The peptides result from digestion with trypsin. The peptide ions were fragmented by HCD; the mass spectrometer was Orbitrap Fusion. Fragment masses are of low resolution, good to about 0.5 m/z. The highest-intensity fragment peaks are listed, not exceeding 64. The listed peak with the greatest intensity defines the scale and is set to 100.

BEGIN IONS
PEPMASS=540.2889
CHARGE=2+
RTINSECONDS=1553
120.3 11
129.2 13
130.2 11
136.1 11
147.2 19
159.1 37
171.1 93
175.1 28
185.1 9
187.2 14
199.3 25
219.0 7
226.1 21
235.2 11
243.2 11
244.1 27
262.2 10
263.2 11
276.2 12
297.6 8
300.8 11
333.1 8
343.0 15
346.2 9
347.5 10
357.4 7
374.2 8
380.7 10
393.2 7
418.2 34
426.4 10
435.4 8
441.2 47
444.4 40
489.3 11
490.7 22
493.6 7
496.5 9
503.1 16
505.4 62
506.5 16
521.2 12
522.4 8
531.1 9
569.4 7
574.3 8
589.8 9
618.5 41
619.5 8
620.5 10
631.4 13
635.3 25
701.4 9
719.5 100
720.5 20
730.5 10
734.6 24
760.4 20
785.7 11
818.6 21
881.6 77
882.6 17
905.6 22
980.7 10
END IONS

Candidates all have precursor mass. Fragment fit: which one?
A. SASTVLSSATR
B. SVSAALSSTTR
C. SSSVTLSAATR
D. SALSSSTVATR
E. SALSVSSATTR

C
In terms of matched b and y ions, the counts are 8 for A, 6 for B, 11 for C, 6 for D and 5 for E.

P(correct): 99%
Fragment annotation:
147.2,a2
175.1,b2 or y1
262.2,b3
276.2,y2
347.5,y3
418.2,y4
444.4,b5-H2O or y9-H2O^2
505.4,y5
506.5,y5 M+1
618.5,y6
619.5,y6 M+1
719.5,y7
720.5,y7 M+1
818.6,y8
905.6,y9 or b10